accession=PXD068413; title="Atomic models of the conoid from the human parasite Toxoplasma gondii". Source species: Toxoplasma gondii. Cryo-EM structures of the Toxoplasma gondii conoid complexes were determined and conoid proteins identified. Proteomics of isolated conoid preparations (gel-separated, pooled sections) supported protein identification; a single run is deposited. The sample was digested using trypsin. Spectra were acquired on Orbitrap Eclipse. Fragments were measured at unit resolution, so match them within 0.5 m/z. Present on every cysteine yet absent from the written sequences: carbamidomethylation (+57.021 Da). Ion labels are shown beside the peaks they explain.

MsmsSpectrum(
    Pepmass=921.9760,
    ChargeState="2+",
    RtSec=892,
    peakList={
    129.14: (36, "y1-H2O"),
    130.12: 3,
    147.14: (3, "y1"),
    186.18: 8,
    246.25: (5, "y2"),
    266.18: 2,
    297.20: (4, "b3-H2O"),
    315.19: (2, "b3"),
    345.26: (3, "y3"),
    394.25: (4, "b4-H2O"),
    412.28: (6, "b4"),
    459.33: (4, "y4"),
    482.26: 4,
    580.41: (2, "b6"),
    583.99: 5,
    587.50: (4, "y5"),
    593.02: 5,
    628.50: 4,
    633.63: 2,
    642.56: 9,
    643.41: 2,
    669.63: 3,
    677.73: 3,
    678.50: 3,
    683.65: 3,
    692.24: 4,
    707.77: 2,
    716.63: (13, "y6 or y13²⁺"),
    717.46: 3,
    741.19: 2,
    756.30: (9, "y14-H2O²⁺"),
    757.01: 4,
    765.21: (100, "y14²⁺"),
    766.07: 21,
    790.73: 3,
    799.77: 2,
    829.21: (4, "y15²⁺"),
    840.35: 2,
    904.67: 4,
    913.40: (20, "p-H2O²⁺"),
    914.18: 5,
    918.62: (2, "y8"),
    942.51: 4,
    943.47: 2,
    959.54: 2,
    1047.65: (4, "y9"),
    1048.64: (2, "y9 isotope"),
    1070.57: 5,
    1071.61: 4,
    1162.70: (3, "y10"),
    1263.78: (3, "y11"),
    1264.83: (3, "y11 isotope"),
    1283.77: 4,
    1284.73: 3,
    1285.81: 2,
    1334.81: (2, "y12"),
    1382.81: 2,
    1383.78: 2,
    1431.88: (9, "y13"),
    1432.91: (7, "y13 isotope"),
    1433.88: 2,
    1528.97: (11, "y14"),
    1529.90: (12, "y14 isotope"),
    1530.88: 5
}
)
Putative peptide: EGKPPATDETTEKNVVK, 0.99
PTMs: none | Monoisotopic mass: 1841.9371 Da | Precursor error: +0.2 ppm | Backbone bonds with an ion: 13 of 16 | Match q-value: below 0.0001 | Organism: Toxoplasma gondii | Observed mass: 1841.937 Da